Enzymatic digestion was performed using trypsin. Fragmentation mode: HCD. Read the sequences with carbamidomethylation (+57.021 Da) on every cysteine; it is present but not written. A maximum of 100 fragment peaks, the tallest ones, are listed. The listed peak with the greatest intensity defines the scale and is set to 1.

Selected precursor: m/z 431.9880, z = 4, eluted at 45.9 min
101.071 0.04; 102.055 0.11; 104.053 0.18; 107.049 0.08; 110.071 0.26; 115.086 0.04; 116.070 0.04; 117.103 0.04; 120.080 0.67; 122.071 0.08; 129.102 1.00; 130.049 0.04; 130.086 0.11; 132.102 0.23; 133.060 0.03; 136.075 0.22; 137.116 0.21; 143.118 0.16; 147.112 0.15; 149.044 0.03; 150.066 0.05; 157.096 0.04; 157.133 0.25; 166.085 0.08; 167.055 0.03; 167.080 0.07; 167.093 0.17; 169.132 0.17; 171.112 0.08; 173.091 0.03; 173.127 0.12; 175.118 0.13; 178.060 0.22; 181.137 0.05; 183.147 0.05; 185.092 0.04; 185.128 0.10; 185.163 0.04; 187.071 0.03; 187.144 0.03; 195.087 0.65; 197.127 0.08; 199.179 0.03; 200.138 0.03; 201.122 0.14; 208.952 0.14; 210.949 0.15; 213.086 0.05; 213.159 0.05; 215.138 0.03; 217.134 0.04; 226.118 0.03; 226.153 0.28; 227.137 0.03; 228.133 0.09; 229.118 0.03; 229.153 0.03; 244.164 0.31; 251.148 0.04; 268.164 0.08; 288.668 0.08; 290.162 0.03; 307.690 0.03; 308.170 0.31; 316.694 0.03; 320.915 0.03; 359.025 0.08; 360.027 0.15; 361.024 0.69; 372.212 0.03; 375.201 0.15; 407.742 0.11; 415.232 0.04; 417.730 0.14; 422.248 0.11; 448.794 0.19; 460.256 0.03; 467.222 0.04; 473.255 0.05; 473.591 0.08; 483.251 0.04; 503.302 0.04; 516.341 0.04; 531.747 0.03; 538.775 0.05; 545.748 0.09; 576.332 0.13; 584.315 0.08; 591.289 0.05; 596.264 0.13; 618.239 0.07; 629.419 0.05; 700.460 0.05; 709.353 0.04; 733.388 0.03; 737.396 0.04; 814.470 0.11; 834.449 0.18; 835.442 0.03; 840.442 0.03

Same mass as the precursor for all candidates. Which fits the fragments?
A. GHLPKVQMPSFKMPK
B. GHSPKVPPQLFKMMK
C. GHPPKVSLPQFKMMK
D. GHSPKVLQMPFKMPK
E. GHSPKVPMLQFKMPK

GHLPKVQMPSFKMPK, candidate A.

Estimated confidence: confident, 99%
Fragment ions: 129.102 -> y1-H2O; 120.080 -> imm F; 195.087 -> b2; 308.170 -> b3; 244.164 -> y2; 226.153 -> y2-H2O; 110.071 -> imm H; 104.053 -> imm M; 834.449 -> y7; 167.093 -> a2; 147.112 -> y1; 375.201 -> y3; 417.730 -> y7^2; 130.086 -> y1-NH3; 591.289 -> PSFKM internal; 473.255 -> y12^3; 737.396 -> y6; 503.302 -> y4; 483.251 -> y8^2; 101.071 -> imm Q; 460.256 -> PSFK internal; 316.694 -> b6^2; 372.212 -> b7-NH3^2; 227.137 -> y2-NH3; 307.690 -> b6-H2O^2; 290.162 -> b3-H2O